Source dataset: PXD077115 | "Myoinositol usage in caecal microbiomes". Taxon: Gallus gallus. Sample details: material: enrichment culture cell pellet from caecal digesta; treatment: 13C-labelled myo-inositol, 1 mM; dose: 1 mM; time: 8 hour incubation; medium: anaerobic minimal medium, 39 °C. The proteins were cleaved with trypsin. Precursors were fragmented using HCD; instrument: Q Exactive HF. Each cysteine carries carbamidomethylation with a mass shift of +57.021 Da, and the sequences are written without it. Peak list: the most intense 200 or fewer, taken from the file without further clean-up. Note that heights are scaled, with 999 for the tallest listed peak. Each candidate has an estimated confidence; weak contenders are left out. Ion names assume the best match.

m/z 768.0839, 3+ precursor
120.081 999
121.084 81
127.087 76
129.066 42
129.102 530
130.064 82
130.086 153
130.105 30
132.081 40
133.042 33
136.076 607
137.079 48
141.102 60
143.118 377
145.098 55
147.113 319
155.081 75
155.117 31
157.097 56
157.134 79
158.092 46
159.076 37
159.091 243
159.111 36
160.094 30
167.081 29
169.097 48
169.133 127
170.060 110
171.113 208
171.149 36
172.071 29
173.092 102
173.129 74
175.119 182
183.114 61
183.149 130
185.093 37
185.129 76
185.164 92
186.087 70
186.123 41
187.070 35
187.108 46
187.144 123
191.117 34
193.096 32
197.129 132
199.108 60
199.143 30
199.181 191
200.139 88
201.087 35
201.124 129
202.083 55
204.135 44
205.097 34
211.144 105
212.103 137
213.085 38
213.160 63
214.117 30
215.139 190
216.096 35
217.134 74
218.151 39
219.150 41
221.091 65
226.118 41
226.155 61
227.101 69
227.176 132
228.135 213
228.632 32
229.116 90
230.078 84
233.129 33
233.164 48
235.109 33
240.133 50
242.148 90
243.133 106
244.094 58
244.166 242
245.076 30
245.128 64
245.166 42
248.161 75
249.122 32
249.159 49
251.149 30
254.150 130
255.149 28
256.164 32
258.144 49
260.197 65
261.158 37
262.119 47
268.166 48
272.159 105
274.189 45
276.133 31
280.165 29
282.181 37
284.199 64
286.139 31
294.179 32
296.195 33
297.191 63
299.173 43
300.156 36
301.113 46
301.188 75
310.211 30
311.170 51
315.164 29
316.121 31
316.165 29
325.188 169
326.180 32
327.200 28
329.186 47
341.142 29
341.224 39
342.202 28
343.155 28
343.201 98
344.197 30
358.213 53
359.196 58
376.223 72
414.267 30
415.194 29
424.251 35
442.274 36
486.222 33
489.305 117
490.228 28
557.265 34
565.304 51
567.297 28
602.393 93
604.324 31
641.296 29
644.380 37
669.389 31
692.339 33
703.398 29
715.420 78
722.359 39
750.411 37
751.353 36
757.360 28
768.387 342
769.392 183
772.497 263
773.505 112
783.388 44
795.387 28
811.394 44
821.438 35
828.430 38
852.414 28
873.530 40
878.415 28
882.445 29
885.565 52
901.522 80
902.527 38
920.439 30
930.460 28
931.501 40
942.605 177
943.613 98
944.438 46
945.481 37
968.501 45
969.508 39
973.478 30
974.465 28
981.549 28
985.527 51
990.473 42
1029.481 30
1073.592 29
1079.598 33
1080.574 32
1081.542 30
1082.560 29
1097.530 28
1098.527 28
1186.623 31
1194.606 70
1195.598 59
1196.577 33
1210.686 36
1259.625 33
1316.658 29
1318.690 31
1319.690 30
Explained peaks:
ion	m/z
y1 +K	147.11
y2 +T	248.16
y3 +Q	376.22
y4 +L	489.31
y5 +L	602.39
y7 +GL	772.50
y8 +L	885.57
y9 +G	942.61
b2 +GI	171.11
b3 +T	272.16
b4 +A	343.20
b5 +V	442.27
b9	828.43
y1-H2O	129.10
y1-NH3	130.09
y3-H2O	358.21
y3-NH3	359.20
b3-H2O	254.15
b4-H2O	325.19
b5-H2O	424.25
b9-NH3	811.39
b12-H2O	1081.54
b13-NH3	1196.58
a2	143.12
a3	244.17
int(AGV)	228.14
int(AVS)	258.14
int(LGL)	284.20
int(VSNN)	415.19
imm(F)	120.08
imm(F)+i	121.08
y1-H2O+i	130.11
a3+i	245.17
y7+i	773.51
y9+i	943.61
Proposed peptide: GITAVSNNAGVDNFGLGLLLQTK
Conf.: confident, 99%
Modified residues: none
Chemical formula: C101H168N28O33
Intensity explained: 35%
Bonds covered: 13 of 22
Order taken from the database: G1-I2, S6-A9, G10-F14, G17-L18